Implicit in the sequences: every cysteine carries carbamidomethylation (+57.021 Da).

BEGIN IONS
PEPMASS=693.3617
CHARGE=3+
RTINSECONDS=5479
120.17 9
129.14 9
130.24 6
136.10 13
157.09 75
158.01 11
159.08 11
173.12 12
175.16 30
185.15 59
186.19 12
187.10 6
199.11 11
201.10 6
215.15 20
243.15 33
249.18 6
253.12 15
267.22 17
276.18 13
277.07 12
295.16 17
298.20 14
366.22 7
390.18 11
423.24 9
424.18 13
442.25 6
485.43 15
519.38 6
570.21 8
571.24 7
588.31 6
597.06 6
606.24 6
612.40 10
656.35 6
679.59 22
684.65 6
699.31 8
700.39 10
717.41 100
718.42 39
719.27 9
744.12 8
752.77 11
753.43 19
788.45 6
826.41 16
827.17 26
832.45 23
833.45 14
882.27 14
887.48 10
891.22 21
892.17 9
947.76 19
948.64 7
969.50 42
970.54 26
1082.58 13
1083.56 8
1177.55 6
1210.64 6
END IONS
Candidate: ALLEFFFQIHDPTTKDR (firm, 99%)
Chemical formula: C97H144N24O27
Calculated monoisotopic mass: 2077.0633 Da
Precursor error: -0.0 ppm
Bonds covered: 12 of 16
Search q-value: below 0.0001
Source protein: Peptide methionine sulfoxide reductase MsrA (msrA, A0R6A2)
Location: 67-83
Species: Mycolicibacterium smegmatis
Observed mass: 2077.063 Da
Residues the ladder does not order: A1-L2, P12-T13, T14-D16
Assigned peaks:
m/z 175.16: y1
m/z 519.38: y4
m/z 717.41: y6
m/z 832.45: y7
m/z 969.50: y8
m/z 485.43: y8^2
m/z 1082.58: y9
m/z 1210.64: y10
m/z 679.59: y11^2
m/z 752.77: y12^2
m/z 826.41: y13^2
m/z 891.22: y14^2
m/z 947.76: y15^2
m/z 185.15: b2
m/z 298.20: b3
m/z 699.31: y6-18
m/z 700.39: y6-17
m/z 744.12: y12-18^2
m/z 157.09: y1-18 or a2
m/z 120.17: imm F
m/z 718.42: y6 13C
m/z 833.45: y7 13C
m/z 970.54: y8 13C
m/z 1083.56: y9 13C

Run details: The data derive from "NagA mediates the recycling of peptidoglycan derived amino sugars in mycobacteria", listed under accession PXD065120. The analysed material came from Mycolicibacterium smegmatis. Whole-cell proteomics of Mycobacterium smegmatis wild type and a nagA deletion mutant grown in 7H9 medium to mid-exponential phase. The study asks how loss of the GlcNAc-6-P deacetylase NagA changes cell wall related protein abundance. Recorded for this sample: material: whole cells; medium: Middlebrook 7H9; time: mid-exponential phase (OD600 0.8); genotype: wild type. Digestion was done with trypsin. The peptides were measured on Orbitrap Fusion. Expect fragment mass errors of up to 0.5 m/z.